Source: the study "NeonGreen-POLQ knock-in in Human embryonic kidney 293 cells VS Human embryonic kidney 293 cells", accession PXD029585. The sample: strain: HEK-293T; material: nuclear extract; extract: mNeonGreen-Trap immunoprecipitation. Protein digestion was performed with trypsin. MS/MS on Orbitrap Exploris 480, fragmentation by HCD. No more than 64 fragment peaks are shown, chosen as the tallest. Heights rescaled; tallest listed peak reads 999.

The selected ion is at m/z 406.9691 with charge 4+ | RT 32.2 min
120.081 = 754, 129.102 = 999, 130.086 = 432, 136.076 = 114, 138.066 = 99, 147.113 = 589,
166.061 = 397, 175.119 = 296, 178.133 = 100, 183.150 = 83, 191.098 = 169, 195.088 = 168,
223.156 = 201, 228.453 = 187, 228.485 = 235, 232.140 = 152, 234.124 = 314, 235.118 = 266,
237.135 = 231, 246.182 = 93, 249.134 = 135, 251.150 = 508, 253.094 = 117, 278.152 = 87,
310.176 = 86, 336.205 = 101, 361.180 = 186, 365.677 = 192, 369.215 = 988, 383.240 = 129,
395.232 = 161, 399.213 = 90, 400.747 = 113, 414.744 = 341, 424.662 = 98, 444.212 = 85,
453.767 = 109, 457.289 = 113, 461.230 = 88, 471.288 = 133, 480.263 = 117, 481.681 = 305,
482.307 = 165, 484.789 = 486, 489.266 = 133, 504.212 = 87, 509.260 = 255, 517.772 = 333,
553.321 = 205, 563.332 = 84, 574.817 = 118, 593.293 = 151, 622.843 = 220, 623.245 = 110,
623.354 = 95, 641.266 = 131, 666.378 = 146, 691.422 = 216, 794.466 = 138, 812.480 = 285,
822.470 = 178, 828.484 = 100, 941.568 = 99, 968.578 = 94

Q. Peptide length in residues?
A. Residues: 13.

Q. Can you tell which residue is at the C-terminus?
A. Arginine (R).

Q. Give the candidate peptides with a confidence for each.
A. KHDPLLREFQEGR
ID confidence: confident, 99%

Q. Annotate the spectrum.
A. imm(F) (120.081); y_1 (175.119); b_3++ (191.098); y_2 (232.140); b_2-NH3 (249.134); y_3 (361.180); y_7++ (461.230); y_8-NH3++ (509.260); y_8++ (517.772); y_10++ (622.843)

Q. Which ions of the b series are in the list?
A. b3.

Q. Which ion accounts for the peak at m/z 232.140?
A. The annotation at m/z 232.140 is y_2, which stands for the last 2 residues (GR), charge 1+.

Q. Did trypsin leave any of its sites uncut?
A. 2, C-terminal to K1 and R7.

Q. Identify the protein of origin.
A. Inositol polyphosphate 5-phosphatase K (INPP5K, Q9BT40), residues 228 to 240.